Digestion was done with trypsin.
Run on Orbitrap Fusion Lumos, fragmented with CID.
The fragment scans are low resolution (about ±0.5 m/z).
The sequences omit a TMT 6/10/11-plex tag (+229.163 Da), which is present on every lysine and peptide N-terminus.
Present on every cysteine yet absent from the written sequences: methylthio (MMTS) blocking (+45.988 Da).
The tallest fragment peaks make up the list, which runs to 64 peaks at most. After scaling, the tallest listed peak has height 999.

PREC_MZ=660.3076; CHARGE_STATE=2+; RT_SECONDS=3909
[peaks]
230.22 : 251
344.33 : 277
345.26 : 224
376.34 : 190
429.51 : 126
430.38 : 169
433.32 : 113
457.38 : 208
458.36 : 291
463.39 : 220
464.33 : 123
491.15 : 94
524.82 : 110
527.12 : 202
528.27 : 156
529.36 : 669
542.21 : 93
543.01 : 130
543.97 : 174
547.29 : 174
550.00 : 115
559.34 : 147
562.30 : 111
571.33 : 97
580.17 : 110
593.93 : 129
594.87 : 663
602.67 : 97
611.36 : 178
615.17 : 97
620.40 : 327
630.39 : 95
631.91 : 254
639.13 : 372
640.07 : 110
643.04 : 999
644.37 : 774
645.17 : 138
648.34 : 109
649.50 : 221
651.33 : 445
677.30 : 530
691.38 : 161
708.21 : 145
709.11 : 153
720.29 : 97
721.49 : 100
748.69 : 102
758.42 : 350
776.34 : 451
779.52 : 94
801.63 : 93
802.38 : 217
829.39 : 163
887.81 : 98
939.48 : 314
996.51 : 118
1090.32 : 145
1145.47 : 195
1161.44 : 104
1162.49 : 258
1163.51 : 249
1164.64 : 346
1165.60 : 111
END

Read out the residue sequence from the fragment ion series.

Precursor: m/z 660.3076; charge: 2+; neutral mass: 1318.601 Da.

The b ladder begins at 1.007 (a proton) and is read from the N-terminus:
b? 344.33: +343.32 = maybe N, or G + G, after taking off the terminal +229.16
b? 491.15: +146.82 = F
b? 677.30: +186.15 = a gap that fits W, or A + D, or E + G, or S + V (order open)
b? 776.34: +99.04 = V
b? 939.48: +163.14 = Y
b? 996.51: +57.03 = G
b? 1145.47: +148.96 = C(+45.99)
Whole peptide (MH+, less water) minus the last b ion: 156.13 = R

Combined: {343.32}F{186.15}VYGCR. These steps give only the mass of each gap.

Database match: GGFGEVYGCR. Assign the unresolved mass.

- [TMT6plex]-GG: calculated 343.206, observed 343.32
- GE: calculated 186.064, observed 186.15
The whole peptide comes to 1318.600 Da, against 1318.601 measured.

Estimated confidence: near certain
Fragment assignments:
b(2): 344.33
b(3): 491.15
y(4)-NH3: 527.12
precursor-H2O++: 651.33
b(5): 677.30
b(6)-H2O: 758.42
b(6): 776.34
y(7): 829.39
b(7): 939.48
b(8): 996.51
b(9): 1145.47